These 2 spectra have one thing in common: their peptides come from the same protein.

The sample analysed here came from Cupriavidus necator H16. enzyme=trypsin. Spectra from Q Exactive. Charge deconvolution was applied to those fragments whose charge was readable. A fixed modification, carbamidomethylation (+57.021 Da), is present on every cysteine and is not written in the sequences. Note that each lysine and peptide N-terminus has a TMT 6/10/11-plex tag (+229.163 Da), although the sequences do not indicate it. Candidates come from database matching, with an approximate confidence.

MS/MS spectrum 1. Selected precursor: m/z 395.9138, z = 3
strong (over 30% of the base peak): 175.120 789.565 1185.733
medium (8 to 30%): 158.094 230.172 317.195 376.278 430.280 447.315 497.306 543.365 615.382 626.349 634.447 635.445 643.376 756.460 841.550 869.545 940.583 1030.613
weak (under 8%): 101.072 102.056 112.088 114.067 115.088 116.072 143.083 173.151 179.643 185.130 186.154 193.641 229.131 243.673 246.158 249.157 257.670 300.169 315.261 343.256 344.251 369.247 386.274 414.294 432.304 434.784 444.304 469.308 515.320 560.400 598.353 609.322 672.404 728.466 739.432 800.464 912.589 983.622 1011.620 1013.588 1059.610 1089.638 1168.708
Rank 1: RQELLAAR 99%
Fragment assignments:
imm. Q: 101.072
imm. E: 102.056
imm. R-NH3: 112.088
int AA-CO: 115.088
int AA: 143.083
y(1)-NH3: 158.094
y(1): 175.120
int LA: 185.130
b(1)++: 193.641
y(2)-NH3: 229.131
whole tag: 230.172
y(2): 246.158
b(2)-NH3++: 249.157
b(2)++: 257.670
y(3)-NH3: 300.169
y(3): 317.195
b(1): 386.274
y(4): 430.280
b(2)-NH3: 497.306
y(5): 543.365
a(3): 615.382
b(3)-NH3: 626.349
b(3): 643.376
y(6): 672.404
a(4): 728.466
b(4)-NH3: 739.432
b(4): 756.460
y(7): 800.464
a(5): 841.550
b(5): 869.545
a(6): 912.589
b(6): 940.583
a(7): 983.622
b(7): 1011.620
precursor: 1185.733

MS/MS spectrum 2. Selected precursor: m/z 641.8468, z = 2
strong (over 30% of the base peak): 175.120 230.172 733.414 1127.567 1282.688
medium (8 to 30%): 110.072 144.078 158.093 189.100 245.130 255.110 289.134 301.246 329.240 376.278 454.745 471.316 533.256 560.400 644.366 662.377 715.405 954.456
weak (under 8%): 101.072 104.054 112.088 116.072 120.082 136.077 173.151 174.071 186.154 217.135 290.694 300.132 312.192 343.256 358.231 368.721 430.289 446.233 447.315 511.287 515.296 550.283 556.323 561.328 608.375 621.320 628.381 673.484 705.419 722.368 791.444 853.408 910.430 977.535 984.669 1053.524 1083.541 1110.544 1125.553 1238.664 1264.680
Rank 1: VTMTAPFMR 99%
Fragment assignments:
imm. M: 104.054
imm. R-NH3: 112.088
imm. F: 120.082
y(1)-NH3: 158.093
y(1): 175.120
whole tag: 230.172
y(2)-NH3: 289.134
a(1): 301.246
b(1): 329.240
b(2): 430.289
y(4)-NH3: 533.256
y(4): 550.283
b(3): 561.328
y(5): 621.320
b(4)-H2O: 644.366
b(4): 662.377
a(5): 705.419
b(5)-H2O: 715.405
y(6): 722.368
b(5): 733.414
y(7): 853.408
y(8): 954.456
b(7): 977.535
precursor: 1282.688

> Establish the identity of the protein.
Malate synthase (aceB, Q0K9K7).

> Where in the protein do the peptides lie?
RQELLAAR (42-49), VTMTAPFMR (298-306).

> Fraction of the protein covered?
The protein has 528 residues and they cover 17 of them (3%).